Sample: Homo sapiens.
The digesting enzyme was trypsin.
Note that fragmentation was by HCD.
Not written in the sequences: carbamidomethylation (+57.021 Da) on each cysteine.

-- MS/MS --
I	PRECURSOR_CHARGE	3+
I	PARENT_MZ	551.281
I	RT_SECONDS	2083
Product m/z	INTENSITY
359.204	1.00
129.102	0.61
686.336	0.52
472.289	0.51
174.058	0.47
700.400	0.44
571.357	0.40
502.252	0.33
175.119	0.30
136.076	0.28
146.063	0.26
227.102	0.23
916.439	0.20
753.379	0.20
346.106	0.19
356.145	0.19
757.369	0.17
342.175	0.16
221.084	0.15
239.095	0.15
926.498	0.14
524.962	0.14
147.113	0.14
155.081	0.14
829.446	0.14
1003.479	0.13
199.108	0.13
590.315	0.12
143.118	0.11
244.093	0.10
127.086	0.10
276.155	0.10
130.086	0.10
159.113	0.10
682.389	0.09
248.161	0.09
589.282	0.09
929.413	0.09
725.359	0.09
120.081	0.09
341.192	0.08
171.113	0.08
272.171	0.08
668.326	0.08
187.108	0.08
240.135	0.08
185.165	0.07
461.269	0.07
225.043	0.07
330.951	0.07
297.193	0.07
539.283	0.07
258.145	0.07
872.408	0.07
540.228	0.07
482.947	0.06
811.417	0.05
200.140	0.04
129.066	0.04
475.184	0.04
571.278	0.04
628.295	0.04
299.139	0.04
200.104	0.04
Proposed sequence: (ac)-GPAKNSEPEEVIPSR
Estimated confidence: very strong
Other candidates: n/a
Chemical formula: C70H114N20O26 | Calculated monoisotopic mass: 1650.8213 Da | Bond coverage: 7 of 14 | Protein match: Tyrosine--tRNA ligase, cytoplasmic (YARS1, P54577) | Residues: 353-367 | Taxon: Homo sapiens | Precursor neutral mass: 1650.821 Da
Explained peaks:
m/z 175.119: y1
m/z 240.135: a3
m/z 297.193: internal PAK
m/z 341.192: y3-H2O
m/z 342.175: y3-NH3
m/z 356.145: internal EPE
m/z 359.204: y3
m/z 472.289: y4
m/z 571.357: y5
m/z 682.389: y6-H2O
m/z 700.400: y6
m/z 829.446: y7
m/z 926.498: y8